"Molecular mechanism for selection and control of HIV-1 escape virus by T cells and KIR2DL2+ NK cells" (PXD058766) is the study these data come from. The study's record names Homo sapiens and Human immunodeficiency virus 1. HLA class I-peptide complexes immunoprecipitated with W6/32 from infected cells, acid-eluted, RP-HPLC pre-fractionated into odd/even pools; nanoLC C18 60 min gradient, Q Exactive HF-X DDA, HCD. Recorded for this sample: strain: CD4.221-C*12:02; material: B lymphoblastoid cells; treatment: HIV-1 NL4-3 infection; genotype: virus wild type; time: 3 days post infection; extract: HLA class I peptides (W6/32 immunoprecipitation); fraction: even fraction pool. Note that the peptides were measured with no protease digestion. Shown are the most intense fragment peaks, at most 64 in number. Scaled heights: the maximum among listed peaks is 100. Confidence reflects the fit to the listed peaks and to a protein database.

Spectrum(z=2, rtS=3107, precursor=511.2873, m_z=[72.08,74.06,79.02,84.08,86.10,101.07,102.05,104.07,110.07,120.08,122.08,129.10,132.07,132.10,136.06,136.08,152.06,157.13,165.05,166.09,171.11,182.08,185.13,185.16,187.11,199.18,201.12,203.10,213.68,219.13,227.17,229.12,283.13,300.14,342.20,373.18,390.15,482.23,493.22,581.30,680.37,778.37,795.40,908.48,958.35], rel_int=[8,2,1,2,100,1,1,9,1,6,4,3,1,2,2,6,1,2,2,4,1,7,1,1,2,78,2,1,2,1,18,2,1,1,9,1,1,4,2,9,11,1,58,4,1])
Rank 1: IIDVVRSGY, near certain
Chemical formula: C46H76N12O14
Calculated mass: 1020.5604 Da
Explained intensity: 84%
Cleavages seen: 6 of 8
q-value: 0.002
Protein: Large ribosomal subunit protein uL15 (RPL27A, P46776)
Protein positions: 100-108
Species: Homo sapiens
Observed mass: 1020.560 Da
Annotated peaks: [(182.08, "y1"), (482.23, "y4"), (581.30, "y5"), (680.37, "y6"), (795.40, "y7"), (908.48, "y8"), (227.17, "b2"), (342.20, "b3"), (778.37, "y7-NH3"), (199.18, "a2"), (201.12, "ID-CO internal"), (229.12, "ID internal"), (72.08, "V immonium"), (86.10, "L/I immonium"), (136.08, "Y immonium")]